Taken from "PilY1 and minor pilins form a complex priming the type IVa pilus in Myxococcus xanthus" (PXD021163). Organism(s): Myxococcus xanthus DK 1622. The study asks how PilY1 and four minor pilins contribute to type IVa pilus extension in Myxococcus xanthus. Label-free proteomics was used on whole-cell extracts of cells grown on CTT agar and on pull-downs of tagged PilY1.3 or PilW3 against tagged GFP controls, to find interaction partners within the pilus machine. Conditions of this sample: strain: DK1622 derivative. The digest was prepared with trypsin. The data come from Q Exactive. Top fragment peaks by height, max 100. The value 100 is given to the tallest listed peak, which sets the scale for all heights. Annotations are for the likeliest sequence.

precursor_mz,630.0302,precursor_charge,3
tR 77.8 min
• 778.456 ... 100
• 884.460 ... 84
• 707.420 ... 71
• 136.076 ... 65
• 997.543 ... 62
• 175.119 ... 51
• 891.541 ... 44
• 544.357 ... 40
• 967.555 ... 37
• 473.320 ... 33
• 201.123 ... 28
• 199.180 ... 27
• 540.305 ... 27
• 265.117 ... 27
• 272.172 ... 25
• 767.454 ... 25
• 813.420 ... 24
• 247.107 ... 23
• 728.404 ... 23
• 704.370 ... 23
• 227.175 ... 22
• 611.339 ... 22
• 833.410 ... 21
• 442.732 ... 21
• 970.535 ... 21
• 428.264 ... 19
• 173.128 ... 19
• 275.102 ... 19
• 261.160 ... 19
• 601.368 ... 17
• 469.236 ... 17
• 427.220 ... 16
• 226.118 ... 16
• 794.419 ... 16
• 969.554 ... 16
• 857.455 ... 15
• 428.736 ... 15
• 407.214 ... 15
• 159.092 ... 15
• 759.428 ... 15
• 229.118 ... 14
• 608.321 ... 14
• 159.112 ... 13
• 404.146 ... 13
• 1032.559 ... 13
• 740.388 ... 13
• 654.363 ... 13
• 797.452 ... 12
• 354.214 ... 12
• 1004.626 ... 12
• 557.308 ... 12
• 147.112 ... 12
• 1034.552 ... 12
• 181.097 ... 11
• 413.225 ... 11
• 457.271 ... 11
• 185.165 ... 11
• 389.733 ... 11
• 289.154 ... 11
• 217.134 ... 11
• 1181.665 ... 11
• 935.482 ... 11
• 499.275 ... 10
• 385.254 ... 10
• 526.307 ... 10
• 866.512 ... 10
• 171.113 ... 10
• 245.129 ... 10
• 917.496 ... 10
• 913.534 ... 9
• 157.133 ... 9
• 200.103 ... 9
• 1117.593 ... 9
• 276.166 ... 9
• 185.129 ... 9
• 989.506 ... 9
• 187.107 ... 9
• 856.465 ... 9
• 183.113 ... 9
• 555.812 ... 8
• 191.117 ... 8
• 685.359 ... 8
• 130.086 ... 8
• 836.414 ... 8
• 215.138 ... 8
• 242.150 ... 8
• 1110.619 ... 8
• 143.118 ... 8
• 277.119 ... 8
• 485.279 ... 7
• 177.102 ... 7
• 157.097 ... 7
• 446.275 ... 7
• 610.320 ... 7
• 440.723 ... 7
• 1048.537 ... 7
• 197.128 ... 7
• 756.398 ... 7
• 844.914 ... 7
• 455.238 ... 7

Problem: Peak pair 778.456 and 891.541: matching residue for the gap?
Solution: The two peaks differ by 113.085; this matches leucine or isoleucine (L/I), residue mass 113.084.

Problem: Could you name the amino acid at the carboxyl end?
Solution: Arginine, R.

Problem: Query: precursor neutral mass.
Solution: 1887.069 Da, the result of (m/z minus 1.00728) times 3.

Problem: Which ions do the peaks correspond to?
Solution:
m/z 175.119: y1 +R
m/z 473.320: y4 +GLK
m/z 544.357: y5 +A
m/z 707.420: y6 +Y
m/z 354.214: y6^2
m/z 778.456: y7 +A
m/z 389.733: y7^2
m/z 891.541: y8 +L
m/z 446.275: y8^2
m/z 1004.626: y9 +L
m/z 685.359: b6
m/z 756.398: b7 +A
m/z 813.420: b8 +G
m/z 407.214: b8^2
m/z 884.460: b9 +A
m/z 442.732: b9^2
m/z 997.543: b10 +L
m/z 499.275: b10^2
m/z 1110.619: b11 +L
m/z 555.812: b11^2
m/z 1181.665: b12 +A
m/z 728.404: a7
m/z 856.465: a9
m/z 969.554: a10
m/z 200.103: int(AGA)
m/z 242.150: int(GLA)
m/z 136.076: imm. Y

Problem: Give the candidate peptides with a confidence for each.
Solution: TREQGLAGALLAYAGLKR
Confidence: 0.99

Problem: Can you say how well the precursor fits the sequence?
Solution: -0.1 ppm, based on a calculated m/z of 630.0303.